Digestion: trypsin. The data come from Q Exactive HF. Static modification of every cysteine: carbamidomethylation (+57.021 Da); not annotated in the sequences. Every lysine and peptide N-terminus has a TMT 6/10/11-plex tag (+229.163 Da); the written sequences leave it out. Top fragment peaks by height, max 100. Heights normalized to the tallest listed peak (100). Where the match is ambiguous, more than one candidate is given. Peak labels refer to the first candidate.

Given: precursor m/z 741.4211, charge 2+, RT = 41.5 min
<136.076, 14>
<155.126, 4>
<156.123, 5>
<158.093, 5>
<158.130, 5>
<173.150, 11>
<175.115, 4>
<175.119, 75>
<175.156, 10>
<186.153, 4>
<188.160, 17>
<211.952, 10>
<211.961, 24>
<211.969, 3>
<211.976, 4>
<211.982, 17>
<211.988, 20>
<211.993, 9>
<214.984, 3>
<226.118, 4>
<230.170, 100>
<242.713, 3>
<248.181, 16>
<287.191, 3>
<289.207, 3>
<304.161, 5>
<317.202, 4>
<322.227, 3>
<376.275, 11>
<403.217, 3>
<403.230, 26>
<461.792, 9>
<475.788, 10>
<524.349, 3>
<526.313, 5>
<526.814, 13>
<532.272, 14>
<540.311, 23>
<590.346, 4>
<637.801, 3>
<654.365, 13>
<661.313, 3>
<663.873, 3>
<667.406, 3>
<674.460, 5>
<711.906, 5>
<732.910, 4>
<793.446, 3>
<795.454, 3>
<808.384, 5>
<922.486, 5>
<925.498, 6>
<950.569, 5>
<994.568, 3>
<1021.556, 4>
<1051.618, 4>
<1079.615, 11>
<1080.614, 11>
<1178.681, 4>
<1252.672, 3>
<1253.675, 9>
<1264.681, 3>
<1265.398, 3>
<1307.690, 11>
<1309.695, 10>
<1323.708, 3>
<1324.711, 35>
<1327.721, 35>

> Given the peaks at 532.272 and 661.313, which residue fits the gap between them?
It works out to 129.041, which fits glutamate (E) (residue mass 129.043).

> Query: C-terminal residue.
It is arginine (R).

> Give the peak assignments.
175.119 -> y1 +R; 304.161 -> y2 +E; 403.230 -> y3 +V; 532.272 -> y4 +E; 661.313 -> y5 +E; 808.384 -> y6 +F; 317.202 -> b1 +S; 674.460 -> b2 +K; 950.569 -> b4 +FE; 475.788 -> b4^2; 1079.615 -> b5 +E; 540.311 -> b5^2; 1178.681 -> b6 +V; 654.365 -> b7^2 +E; 158.093 -> y1-NH3; 289.207 -> a1; 1051.618 -> a5; 732.910 -> parent-NH3^2; 230.170 -> intact tag; 1080.614 -> b5 M+1

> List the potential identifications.
SKFEEVER [99%]